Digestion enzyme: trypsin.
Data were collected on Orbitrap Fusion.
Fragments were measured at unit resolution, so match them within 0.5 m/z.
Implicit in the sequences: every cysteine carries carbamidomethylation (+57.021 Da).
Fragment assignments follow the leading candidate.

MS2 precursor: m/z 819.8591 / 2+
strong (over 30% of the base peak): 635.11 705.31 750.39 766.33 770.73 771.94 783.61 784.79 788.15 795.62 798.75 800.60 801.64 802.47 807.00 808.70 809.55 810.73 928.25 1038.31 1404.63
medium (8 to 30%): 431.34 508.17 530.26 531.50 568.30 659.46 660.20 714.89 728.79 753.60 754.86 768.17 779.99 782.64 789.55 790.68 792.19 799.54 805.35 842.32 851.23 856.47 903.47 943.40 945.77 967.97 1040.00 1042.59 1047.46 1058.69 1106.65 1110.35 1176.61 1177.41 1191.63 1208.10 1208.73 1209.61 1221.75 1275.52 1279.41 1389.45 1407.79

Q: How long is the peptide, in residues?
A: The peptide is 14 residues long.

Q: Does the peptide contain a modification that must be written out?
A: Yes. Modification(s): oxidation on M2.

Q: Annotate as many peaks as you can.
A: y7 = 788.15, precursor-H2O++ = 810.73, y12 = 1404.63, b12 = 1407.79, y4 = 431.34, y6 = 659.46, y9 = 1047.46, y11 = 1275.52, y10 = 1176.61, b10-NH3 = 1191.63, y5 = 530.26, b7 = 851.23, b11 = 1279.41

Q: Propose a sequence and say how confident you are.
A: SM[Oxidation]EVEQMEEVAQGR
Confidence in the match: 98%
Next best: nothing close

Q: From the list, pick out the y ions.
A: y4, y5, y6, y7, y9, y10, y11 and y12.

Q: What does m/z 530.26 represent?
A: The peak at m/z 530.26 is y5: the last 5 residues (VAQGR), charge 1+.

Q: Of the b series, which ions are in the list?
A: b7, b11 and b12.

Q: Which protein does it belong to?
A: Peptidase S49 domain-containing protein (KP509_37G010400, A0A8T2Q687), residues 574 to 587.